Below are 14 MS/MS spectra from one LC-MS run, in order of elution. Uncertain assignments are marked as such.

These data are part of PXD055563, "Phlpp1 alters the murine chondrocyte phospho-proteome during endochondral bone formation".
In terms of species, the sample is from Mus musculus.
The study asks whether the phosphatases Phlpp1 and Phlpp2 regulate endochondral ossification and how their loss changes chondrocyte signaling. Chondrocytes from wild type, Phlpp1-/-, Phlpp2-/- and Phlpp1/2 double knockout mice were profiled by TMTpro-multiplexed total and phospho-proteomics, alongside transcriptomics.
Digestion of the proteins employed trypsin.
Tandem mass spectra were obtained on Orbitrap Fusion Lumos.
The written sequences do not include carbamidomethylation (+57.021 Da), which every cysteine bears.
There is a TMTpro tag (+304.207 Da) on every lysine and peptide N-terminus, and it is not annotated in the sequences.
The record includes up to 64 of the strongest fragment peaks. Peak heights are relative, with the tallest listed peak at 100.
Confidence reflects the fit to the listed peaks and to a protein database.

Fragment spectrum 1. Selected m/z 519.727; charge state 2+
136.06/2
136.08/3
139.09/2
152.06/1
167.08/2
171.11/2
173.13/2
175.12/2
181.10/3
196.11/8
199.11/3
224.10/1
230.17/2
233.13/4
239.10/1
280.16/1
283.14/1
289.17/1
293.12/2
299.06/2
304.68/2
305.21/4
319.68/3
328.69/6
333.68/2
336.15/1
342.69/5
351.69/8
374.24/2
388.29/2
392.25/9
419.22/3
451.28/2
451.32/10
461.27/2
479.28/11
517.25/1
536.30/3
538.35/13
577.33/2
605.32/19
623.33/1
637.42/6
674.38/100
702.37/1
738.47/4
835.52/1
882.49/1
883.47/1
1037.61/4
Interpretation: SSGS[Phospho]PYG (confidence 0.99)
Peak labels: y2 (239.10); y3 (336.15); b1 (392.25); b2 (479.28); b3 (536.30); b2-H2O (461.27); b4-H3PO4 (605.32); b5-H3PO4 (702.37); a2 (451.28); imm(Y) (136.08); tag ion (305.21)

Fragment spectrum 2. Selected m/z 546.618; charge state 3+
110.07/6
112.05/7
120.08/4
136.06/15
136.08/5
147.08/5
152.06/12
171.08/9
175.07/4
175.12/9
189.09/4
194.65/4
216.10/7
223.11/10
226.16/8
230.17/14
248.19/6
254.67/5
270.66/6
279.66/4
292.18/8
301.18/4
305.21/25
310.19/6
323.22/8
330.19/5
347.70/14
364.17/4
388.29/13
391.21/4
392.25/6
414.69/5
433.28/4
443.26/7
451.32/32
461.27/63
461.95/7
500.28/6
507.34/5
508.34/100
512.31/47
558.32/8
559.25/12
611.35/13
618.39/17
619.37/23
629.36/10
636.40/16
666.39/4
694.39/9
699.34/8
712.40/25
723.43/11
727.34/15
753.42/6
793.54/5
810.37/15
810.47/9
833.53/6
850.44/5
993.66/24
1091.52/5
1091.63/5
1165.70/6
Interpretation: SS[Phospho]PATSSQGK (confidence 0.98)
Peak labels: y1 (451.32); y1^2+ (226.16); y2 (508.34); y2^2+ (254.67); y3 (636.40); y4 (723.43); y5 (810.47); b1 (392.25); b2 (559.25); b4 (727.34); y3-H2O (618.39); y3-NH3 (619.37); y3-NH3^2+ (310.19); b2-H3PO4 (461.27); b3-H3PO4 (558.32); b4-H3PO4 (629.36); b5-H2O (810.37); a4 (699.34); internal SS-CO (147.08); internal TS-H2O (171.08); internal SS (175.07); internal TS (189.09); internal SQ (216.10); tag ion (305.21)

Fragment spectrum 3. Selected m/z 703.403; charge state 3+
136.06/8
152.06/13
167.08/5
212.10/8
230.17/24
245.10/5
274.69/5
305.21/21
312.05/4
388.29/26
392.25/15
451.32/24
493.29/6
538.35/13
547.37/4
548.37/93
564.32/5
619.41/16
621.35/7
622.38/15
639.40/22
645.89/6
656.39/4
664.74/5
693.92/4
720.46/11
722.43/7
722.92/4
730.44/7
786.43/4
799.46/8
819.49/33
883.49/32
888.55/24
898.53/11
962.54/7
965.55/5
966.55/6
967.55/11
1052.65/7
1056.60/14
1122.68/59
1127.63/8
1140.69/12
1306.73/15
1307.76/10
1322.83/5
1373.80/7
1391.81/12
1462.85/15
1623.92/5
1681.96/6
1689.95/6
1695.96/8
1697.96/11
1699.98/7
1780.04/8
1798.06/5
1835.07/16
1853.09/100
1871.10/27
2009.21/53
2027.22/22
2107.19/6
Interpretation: STQKS[Phospho]PATAPK (confidence 0.99)
Peak labels: y1 (451.32); y2 (548.37); y2^2+ (274.69); y3 (619.41); y4 (720.46); y6 (888.55); b1 (392.25); b2 (493.29); b3 (621.35); b5-H3PO4 (1122.68); b7-H3PO4^2+ (645.89); b8-H3PO4 (1391.81); b9-H3PO4 (1462.85); tag ion (305.21)

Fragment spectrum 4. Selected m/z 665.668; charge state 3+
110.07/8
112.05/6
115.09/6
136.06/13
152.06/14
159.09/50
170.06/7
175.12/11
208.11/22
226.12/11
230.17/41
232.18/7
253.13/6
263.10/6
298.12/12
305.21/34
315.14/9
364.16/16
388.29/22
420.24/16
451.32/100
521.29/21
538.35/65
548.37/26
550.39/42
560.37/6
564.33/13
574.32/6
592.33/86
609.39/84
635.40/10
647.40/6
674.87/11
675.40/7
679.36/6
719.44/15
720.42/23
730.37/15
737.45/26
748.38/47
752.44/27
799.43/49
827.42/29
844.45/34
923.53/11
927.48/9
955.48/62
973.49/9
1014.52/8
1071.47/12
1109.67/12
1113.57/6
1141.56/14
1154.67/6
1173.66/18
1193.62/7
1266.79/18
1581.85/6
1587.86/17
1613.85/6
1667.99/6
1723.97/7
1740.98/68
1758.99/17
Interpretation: DTASS[Phospho]PQWQASK selected as M+1 (confidence 0.98)
Peak labels: y1 (451.32); y2 (538.35); y3 (609.39); y4 (737.45); y5 (923.53); b1 (420.24); b2 (521.29); b3 (592.33); b4 (679.36); b7 (1071.47); y4-H2O (719.44); y4-NH3 (720.42); b3-H2O (574.32); b5-H3PO4 (748.38); b7-H3PO4 (973.49); a3 (564.33); internal PQ (226.12); internal QW (315.14); imm(W) (159.09); tag ion (305.21)

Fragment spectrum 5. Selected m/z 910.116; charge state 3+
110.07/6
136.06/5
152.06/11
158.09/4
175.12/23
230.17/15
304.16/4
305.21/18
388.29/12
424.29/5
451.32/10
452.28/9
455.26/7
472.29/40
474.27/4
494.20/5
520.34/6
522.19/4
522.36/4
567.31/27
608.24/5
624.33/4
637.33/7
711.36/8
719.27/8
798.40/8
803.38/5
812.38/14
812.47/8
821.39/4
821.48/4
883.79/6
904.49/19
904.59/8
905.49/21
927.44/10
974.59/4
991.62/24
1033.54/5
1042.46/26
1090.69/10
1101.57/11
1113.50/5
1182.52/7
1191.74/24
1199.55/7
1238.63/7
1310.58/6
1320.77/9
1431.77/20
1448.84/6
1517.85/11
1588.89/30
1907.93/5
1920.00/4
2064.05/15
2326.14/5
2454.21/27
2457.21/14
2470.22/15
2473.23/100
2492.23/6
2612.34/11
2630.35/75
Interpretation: FN[Deamidated]GSS[Phospho]EDASQETVSKPSLR (confidence 0.90)
Peak labels: y1 (175.12); y4 (472.29); y5 (904.59); y6 (991.62); y7 (1090.69); y8 (1191.74); y9 (1320.77); y10 (1448.84); b1 (452.28); b2 (567.31); b3 (624.33); b4 (711.36); y1-NH3 (158.09); y4-NH3 (455.26); y6-NH3 (974.59); y11-H2O (1517.85); y12-H2O (1588.89); y15-H3PO4 (1920.00); y17-H3PO4 (2064.05); b9-H3PO4 (1182.52); b10-H3PO4 (1310.58); a1 (424.29); tag ion (305.21)

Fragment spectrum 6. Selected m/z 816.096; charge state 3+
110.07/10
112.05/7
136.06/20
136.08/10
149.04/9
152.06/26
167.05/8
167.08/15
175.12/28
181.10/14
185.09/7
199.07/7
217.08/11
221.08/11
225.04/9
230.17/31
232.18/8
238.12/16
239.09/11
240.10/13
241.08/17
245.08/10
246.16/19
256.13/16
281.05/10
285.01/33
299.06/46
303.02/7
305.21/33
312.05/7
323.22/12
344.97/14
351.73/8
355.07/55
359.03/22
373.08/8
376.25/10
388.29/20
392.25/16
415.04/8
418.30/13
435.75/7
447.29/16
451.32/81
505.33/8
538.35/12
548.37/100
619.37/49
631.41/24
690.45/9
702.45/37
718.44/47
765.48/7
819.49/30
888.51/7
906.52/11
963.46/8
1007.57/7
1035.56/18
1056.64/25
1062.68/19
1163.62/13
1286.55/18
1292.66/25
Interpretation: SLNVTSEQEPSAVAT[Phospho]PK (confidence 0.99)
Peak labels: y1 (451.32); y2 (548.37); b1 (392.25); b2 (505.33); b3 (619.37); b4 (718.44); b5 (819.49); b6 (906.52); b7 (1035.56); b8 (1163.62); b9 (1292.66); y3-H3PO4 (631.41); y4-H3PO4 (702.45); y4-H3PO4^2+ (351.73); y8-H3PO4 (1056.64); b6-H2O (888.51); a4 (690.45); a7 (1007.57); internal PS-H2O (167.08); internal PS (185.09); internal SE-H2O (199.07); internal SE (217.08); internal PSA-H2O (238.12); internal PSA (256.13); tag ion (305.21)

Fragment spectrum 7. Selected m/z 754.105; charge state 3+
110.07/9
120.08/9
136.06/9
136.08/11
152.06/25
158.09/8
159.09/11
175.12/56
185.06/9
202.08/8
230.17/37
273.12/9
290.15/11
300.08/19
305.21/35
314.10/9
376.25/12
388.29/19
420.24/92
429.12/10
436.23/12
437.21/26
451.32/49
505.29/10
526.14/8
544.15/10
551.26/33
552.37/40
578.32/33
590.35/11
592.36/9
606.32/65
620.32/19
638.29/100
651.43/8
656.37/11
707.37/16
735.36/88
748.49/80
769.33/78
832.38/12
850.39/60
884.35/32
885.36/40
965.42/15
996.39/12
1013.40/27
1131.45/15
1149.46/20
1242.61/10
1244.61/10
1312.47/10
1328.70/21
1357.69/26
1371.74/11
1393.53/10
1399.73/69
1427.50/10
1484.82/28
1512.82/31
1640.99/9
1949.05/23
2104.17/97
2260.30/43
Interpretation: AEDKEW[Dioxidation]IPVTK (confidence 0.90)
Peak labels: y1 (451.32); y2 (552.37); y3 (651.43); y4 (748.49); y8 (1640.99); b1 (376.25); b2 (505.29); b3 (620.32); b6 (1399.73); b7 (1512.82); a6 (1371.74); a7 (1484.82); precursor (2260.30); imm(W) (159.09); tag ion (305.21)

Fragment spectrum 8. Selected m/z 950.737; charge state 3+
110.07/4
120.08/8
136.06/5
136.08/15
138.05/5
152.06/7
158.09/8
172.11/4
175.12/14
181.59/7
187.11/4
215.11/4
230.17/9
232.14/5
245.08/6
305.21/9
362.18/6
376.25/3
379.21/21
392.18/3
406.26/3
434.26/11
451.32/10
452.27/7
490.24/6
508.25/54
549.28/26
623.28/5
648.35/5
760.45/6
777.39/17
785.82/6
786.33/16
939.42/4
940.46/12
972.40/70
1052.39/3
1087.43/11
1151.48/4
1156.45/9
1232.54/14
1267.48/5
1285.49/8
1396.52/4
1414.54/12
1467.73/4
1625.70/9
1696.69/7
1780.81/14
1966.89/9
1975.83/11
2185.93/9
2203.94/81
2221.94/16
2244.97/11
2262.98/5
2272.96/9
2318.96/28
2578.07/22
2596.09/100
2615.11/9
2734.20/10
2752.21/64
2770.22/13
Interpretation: EN[Deamidated]VEY[Phospho]IEREESDGEYDEFGR (confidence 0.90)
Peak labels: y1 (175.12); y2 (232.14); y3 (379.21); y4 (508.25); y5 (623.28); y6 (786.33); y8 (972.40); y9 (1087.43); b1 (434.26); b2 (549.28); b3 (648.35); b4 (777.39); y1-NH3 (158.09); y2-NH3 (215.11); y3-NH3 (362.18); y4-H2O (490.24); y10-H2O (1156.45); y11-H2O (1285.49); y12-H2O (1414.54); y13-H2O^2+ (785.82); a1 (406.26); imm(F) (120.08); imm(Y) (136.08); tag ion (305.21)

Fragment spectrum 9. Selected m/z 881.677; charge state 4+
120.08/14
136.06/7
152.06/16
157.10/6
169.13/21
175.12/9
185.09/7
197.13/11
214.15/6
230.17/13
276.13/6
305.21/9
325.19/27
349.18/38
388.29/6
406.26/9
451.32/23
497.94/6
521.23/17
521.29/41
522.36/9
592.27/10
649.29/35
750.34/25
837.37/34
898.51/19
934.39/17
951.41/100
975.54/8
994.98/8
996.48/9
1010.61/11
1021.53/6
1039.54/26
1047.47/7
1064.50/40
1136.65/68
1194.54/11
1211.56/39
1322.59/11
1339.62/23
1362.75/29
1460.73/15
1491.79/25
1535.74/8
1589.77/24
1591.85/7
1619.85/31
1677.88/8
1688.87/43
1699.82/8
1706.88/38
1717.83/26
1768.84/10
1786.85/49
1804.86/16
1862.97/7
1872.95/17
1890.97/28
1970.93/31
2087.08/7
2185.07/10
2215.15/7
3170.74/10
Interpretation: TN[Deamidated]GKGSPEEQS[Phospho]PSPVQFINSTGAGDSSR (confidence 0.90)
Peak labels: y1 (175.12); y3 (349.18); y5 (521.23); y6 (592.27); y7 (649.29); y8 (750.34); y9 (837.37); y10 (951.41); y11 (1064.50); y12 (1211.56); y13 (1339.62); y15 (1535.74); b1 (406.26); b2 (521.29); b4 (1010.61); b11 (1804.86); b13^2+ (994.98); b15 (2185.07); y10-NH3 (934.39); y11-NH3 (1047.47); y12-NH3 (1194.54); y13-NH3 (1322.59); b6-H2O (1136.65); b8-H2O (1362.75); b9-H2O (1491.79); b10-H2O (1619.85); b11-H3PO4 (1706.88); b11-H2O (1786.85); b13-H3PO4 (1890.97); b13-H2O (1970.93); b15-H3PO4 (2087.08); b16-H3PO4 (2215.15); internal SP-CO (157.10); internal PV-CO (169.13); internal SP (185.09); internal PV (197.13); internal QF (276.13); internal PVQ (325.19); imm(F) (120.08); tag ion (305.21)

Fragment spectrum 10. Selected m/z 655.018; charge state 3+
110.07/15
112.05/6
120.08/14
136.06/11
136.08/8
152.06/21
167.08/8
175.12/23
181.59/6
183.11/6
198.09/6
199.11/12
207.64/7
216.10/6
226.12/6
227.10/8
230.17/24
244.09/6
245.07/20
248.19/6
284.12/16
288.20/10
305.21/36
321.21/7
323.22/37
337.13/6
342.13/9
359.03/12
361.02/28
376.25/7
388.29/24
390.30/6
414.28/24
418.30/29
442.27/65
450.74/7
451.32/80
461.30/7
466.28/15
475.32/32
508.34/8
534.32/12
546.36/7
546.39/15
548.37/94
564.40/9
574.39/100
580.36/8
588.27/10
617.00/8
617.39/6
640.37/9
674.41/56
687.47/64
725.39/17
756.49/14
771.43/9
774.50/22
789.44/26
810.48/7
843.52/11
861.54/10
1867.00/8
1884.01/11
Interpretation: LGVLSSS[Phospho]QN[Deamidated]GSPK (confidence 0.80); alternatively LGVLSSS[Phospho]Q[Deamidated]NGSPK (confidence 0.05)
Peak labels, assuming the first: y1 (451.32); y2 (548.37); b1 (418.30); b2 (475.32); b3 (574.39); b4 (687.47); b5 (774.50); b6 (861.54); y3-H2O (617.39); y4-H2O (674.41); y5-H2O (789.44); b5-H2O (756.49); b6-H2O (843.52); a1 (390.30); a3 (546.39); internal QN[Deamidated]-CO (216.10); internal QN[Deamidated] (244.09); tag ion (305.21)

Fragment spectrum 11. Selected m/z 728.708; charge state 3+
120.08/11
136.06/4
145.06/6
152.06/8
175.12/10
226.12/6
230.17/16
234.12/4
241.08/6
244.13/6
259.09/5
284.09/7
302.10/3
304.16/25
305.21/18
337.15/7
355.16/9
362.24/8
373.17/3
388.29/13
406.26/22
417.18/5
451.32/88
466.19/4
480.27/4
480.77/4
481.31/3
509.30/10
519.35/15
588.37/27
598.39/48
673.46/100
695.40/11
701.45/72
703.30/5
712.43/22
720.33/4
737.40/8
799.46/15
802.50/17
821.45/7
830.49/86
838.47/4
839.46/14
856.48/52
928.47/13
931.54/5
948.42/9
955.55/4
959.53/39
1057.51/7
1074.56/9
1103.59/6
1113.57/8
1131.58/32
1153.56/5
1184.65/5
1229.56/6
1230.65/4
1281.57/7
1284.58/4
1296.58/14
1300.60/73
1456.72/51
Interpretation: TLS[Phospho]LEEN[Deamidated]GVGSNFK (confidence 0.90)
Peak labels: y1 (451.32); y2 (598.39); y3 (712.43); y4 (799.46); y5 (856.48); y6 (955.55); b1 (406.26); b2 (519.35); b5 (928.47); b6 (1057.51); b8 (1229.56); y3-NH3 (695.40); y5-H2O (838.47); y5-NH3 (839.46); b3-H3PO4 (588.37); b4-H3PO4 (701.45); b5-H3PO4 (830.49); b6-H3PO4 (959.53); b7-H3PO4 (1074.56); b8-H3PO4 (1131.58); b9-H3PO4 (1230.65); internal GS (145.06); internal VGS-H2O (226.12); internal EE-H2O (241.08); internal VGS (244.13); internal EE (259.09); internal EN[Deamidated]G-H2O (284.09); internal EN[Deamidated]G (302.10); imm(F) (120.08); tag ion (305.21)

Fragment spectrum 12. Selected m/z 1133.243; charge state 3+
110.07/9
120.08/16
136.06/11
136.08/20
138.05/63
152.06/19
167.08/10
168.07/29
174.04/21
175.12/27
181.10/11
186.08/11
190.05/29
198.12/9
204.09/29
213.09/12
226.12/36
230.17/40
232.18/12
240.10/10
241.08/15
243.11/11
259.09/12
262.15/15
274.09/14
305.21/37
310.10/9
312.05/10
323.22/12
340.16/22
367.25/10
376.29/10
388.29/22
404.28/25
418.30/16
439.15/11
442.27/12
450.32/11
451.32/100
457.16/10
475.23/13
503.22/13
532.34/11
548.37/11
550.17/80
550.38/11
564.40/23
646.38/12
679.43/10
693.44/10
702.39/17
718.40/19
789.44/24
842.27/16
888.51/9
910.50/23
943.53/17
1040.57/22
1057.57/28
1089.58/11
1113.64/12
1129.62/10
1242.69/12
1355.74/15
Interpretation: VQNTS[Phospho]LEAIVQNASSDNQGIQLSAVQAAR selected as M+1 (confidence 0.55); alternatively VQNT[Phospho]SLEAIVQNASSDNQGIQLSAVQAAR selected as M+1 (confidence 0.35)
The site of the modification is ambiguous.
Peak labels, assuming the first: y1 (175.12); y7 (702.39); y9 (943.53); y11 (1113.64); y13 (1355.74); b1 (404.28); b2 (532.34); b3 (646.38); b8-H3PO4 (1129.62); b9-H3PO4 (1242.69); a1 (376.29); tag ion (305.21)

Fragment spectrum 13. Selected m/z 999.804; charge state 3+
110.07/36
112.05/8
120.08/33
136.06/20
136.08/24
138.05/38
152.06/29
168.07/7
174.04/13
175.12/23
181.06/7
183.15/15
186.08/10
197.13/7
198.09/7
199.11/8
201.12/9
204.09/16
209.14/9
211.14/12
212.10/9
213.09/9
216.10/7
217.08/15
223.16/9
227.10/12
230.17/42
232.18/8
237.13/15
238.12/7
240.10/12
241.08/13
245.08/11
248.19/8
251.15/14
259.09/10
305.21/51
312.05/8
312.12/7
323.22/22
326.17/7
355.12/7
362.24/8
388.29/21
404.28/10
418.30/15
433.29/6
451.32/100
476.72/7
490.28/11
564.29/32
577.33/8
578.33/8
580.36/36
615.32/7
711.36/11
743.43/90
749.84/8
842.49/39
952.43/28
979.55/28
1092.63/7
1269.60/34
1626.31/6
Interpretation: GSDFGS[Phospho]DISYNS[Phospho]PILHVYEK selected as M+1 (confidence 0.55); alternatively GSDFGS[Phospho]DIS[Phospho]YNSPILHVYEK selected as M+1 (confidence 0.25); alternatively GSDFGS[Phospho]DISY[Phospho]NSPILHVYEK selected as M+1 (confidence 0.10)
The site of the modification is ambiguous.
Peak labels, assuming the first: y1 (451.32); y2 (580.36); y3 (743.43); y4 (842.49); y5 (979.55); y5^2+ (490.28); y6 (1092.63); b1 (362.24); b3 (564.29); b4 (711.36); b7-H3PO4 (952.43); internal PI-CO (183.15); internal IS (201.12); internal HV-CO (209.14); internal PI (211.14); internal LH-CO (223.16); internal HV (237.13); internal LH (251.15); imm(H) (110.07); imm(F) (120.08); imm(Y) (136.08); tag ion (305.21)

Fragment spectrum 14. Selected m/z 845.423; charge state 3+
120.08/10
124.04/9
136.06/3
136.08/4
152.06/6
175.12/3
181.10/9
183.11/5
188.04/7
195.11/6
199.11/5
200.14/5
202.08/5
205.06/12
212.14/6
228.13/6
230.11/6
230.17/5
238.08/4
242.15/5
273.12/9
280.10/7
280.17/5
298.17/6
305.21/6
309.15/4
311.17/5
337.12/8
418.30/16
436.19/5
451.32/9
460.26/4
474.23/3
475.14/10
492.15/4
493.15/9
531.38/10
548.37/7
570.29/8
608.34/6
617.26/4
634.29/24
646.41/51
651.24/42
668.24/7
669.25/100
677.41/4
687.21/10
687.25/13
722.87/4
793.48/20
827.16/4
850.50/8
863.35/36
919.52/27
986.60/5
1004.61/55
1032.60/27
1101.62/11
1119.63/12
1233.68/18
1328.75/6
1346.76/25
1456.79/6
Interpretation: LLDFGS[Phospho]LSNLQVTQPTVGM[Oxidation]N (confidence 0.95)
Peak labels: y2 (280.10); y3 (337.12); y4 (436.19); y6 (634.29); b1 (418.30); b2 (531.38); b3 (646.41); b4 (793.48); b5 (850.50); y3-CH4SO (273.12); y6-CH4SO (570.29); y6-NH3 (617.26); b6-H3PO4 (919.52); b7-H3PO4 (1032.60); b8-H3PO4 (1119.63); b9-H3PO4 (1233.68); b10-H3PO4 (1346.76); internal PTV-H2O (280.17); internal PTV (298.17); imm(F) (120.08); tag ion (305.21)